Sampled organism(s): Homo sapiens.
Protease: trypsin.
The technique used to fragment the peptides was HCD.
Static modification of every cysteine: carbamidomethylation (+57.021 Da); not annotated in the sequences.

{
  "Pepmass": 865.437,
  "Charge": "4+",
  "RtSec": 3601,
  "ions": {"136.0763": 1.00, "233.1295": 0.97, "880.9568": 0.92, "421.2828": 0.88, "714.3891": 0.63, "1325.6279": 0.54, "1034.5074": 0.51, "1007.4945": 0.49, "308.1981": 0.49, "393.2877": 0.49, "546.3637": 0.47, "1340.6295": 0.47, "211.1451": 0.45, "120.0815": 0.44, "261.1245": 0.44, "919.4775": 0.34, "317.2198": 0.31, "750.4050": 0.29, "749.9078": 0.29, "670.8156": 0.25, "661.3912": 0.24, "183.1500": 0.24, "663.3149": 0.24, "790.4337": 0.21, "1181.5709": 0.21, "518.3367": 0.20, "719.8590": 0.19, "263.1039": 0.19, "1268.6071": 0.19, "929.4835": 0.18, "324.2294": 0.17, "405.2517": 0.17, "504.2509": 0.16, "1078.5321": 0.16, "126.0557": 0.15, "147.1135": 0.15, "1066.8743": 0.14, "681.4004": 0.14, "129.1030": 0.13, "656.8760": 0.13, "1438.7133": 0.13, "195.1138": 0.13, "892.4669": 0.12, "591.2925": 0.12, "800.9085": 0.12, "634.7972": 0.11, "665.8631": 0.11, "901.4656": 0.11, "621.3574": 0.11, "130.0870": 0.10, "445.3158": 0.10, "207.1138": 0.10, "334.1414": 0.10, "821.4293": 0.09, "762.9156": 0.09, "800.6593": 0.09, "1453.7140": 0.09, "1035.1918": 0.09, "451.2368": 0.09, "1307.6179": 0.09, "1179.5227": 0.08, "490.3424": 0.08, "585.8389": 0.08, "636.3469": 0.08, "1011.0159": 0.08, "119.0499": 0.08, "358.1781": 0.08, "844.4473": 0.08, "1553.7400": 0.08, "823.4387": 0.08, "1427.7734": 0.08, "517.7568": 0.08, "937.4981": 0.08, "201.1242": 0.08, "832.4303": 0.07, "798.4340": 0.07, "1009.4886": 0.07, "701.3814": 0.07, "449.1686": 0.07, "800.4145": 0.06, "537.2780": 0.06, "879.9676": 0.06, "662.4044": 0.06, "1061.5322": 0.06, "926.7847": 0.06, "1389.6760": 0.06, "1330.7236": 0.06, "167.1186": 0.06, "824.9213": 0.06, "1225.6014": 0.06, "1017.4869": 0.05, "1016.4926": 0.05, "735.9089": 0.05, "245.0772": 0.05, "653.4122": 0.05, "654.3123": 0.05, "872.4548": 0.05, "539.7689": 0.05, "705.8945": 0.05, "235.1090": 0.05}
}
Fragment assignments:
* 147.1135 = y_1+ +K
* 317.2198 = y_3+ +GI
* 445.3158 = y_4+ +K
* 546.3637 = y_5+ +T
* 661.3912 = y_6+ +D
* 790.4337 = y_7+ +E
* 919.4775 = y_8+ +E
* 1034.5074 = y_9+ +D
* 517.7568 = y_9++
* 1181.5709 = y_10+ +F
* 591.2925 = y_10++
* 1268.6071 = y_11+ +S
* 1325.6279 = y_12+ +G
* 663.3149 = y_12++
* 1438.7133 = y_13+ +I
* 719.8590 = y_13++
* 1553.7400 = y_14+ +D
* 1389.6760 = y_26++
* 926.7847 = y_26+++
* 1066.8743 = y_30+++
* 261.1245 = b_2+ +YP
* 358.1781 = b_3+ +P
* 681.4004 = b_6+ +PLI
* 844.4473 = b_16++
* 879.9676 = b_17++ +A
* 1011.0159 = b_19++ +FD
* 129.1030 = y_1-H2O+
* 130.0870 = y_1-NH3+
* 901.4656 = y_8-H2O+
* 451.2368 = y_8-H2O++
* 1016.4926 = y_9-H2O+
* 1017.4869 = y_9-NH3+
* 1307.6179 = y_12-H2O+
* 654.3123 = y_12-H2O++
* 233.1295 = a_2+
* 167.1186 = internal PP-CO
* 183.1500 = internal PL-CO
* 195.1138 = internal PP
* 207.1138 = internal SF-CO
* 211.1451 = internal PL
* 235.1090 = internal SF
* 245.0772 = internal DE
* 263.1039 = internal FD
* 308.1981 = internal PPL
* 324.2294 = internal PLI
* 334.1414 = internal DAF
* 405.2517 = internal PPPL
* 421.2828 = internal PPLI
* 449.1686 = internal DAFD
* 518.3367 = internal PPPLI
* 537.2780 = internal PPRGE
* 636.3469 = internal PPRGEV
* 120.0815 = imm. F
* 136.0763 = imm. Y
Possible identities: {"YPPPLIPPRGEVNAADAFDIGSFDEEDTKGIK": 0.99}
Observed mass: 3457.719 Da
Order not shown by the fragments: Y1-P2, P4-I6, P7-D16, G30-I31